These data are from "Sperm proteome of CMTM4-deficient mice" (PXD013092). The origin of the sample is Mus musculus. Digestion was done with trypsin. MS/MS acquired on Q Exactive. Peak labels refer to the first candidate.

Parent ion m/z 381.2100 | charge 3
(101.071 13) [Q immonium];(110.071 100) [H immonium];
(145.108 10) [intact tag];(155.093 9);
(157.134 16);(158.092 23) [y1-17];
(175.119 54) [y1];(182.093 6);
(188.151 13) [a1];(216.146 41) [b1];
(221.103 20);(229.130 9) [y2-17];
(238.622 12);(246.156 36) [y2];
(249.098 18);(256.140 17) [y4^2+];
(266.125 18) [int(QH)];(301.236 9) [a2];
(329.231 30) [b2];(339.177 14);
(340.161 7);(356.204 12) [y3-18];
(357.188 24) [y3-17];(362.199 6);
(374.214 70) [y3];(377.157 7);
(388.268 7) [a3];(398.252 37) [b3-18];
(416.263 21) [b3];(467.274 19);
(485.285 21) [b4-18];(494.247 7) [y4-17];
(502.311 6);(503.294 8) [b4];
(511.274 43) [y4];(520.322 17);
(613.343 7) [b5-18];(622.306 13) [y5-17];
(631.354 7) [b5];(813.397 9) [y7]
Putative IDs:
* (+144.10)-ALSSQHQAR (99%)
Calculated mass: 1140.6122 Da
Protein: Endoplasmic reticulum chaperone BiP (Hspa5, P20029)
Order not shown by the fragments: none